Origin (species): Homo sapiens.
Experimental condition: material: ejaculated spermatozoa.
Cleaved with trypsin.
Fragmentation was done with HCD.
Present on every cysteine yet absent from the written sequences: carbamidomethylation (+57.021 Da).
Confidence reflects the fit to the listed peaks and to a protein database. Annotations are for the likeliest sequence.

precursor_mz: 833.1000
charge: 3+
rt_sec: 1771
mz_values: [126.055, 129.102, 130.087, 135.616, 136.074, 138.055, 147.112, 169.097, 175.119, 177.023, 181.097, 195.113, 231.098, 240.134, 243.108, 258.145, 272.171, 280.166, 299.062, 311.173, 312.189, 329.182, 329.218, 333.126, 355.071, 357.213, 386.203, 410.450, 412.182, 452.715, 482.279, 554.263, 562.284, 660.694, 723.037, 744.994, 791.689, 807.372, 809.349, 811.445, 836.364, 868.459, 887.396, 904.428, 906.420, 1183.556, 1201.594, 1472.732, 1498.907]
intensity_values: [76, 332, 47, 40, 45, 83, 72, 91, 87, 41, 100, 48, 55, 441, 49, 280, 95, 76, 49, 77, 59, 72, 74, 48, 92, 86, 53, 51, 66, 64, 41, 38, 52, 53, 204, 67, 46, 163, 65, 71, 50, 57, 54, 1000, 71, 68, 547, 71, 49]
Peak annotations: {"175.12": "y_1", "807.37": "y_7", "904.43": "y_8", "452.72": "y_8²⁺", "1201.59": "y_11", "1472.73": "y_14", "258.15": "b_3", "357.21": "b_4", "887.40": "y_8-NH3", "169.10": "b_2-H2O", "240.13": "b_3-H2O", "329.22": "a_4", "312.19": "internal LPT", "329.18": "internal SAVA", "412.18": "internal PADQ", "136.07": "Y immonium"}
Possible sequences:
1. VSAVAGPADQKTGLPTVPSSAYSHR selected as M+1 (highly likely, 90%)
PTMs: none
Monoisotopic mass: 2495.2769 Da
Matched intensity: 57%
Backbone bonds with an ion: 7 of 24
Protein's organism: Homo sapiens